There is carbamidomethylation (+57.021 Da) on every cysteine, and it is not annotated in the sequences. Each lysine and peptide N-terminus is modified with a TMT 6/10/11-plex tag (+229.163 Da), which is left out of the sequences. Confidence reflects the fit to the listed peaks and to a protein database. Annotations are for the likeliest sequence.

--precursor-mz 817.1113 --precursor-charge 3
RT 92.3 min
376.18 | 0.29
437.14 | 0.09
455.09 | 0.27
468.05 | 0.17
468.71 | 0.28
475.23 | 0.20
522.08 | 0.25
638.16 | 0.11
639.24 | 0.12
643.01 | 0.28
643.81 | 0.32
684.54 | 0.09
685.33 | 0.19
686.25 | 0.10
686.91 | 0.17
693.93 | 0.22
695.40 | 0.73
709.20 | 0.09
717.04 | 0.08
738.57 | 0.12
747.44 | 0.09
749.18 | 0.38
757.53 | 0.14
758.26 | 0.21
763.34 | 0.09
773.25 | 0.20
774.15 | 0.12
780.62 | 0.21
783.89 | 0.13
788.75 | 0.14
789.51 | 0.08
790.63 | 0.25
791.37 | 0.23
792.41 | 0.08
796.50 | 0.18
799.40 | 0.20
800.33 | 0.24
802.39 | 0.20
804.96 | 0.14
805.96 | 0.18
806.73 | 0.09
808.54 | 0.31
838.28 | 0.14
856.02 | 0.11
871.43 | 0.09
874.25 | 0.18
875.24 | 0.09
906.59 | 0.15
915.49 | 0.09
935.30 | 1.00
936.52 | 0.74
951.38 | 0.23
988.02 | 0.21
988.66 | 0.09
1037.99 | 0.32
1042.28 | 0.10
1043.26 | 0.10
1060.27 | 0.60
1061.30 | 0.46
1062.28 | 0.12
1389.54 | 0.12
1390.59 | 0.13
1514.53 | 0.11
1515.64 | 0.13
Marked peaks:
ion	m/z
y1 +K	376.18
y2 +V	475.23
y3 +Y	638.16
y4 +A	709.20
y5 +E	838.28
y6 +P	935.30
y11	1389.54
y11++	695.40
y12++ +W	788.75
b5	773.25
b6 +T	874.25
b7 +W	1060.27
b10++ +PGA	643.81
b11++ +T	693.93
b12 +Q	1514.53
b12++	758.26
b15++ +PEA	906.59
b17++ +YV	1037.99
b16++ or y16++	988.02
b5 isotope	774.15
b6 isotope	875.24
b7 isotope	1061.30
Possible sequences: {"MDVVVTWPGATQPEAYVK": "99%"}
Modifications: only the fixed ones | Calculated monoisotopic mass: 2448.3129 Da | Matched intensity: 45% | Bond coverage: 11 of 17 | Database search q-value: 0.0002 | Protein match: Polyamine-transporting ATPase 13A2 (Atp13a2, Q9CTG6) | Position in protein: 630-647 | Species: Mus musculus | Precursor neutral mass: 2448.312 Da

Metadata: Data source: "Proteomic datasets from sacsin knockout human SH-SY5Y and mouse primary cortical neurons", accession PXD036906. The sample was taken from Mus musculus. The proteins were cleaved with trypsin. Spectra were acquired by CID fragmentation. Fragments were measured at unit resolution, so match them within 0.5 m/z.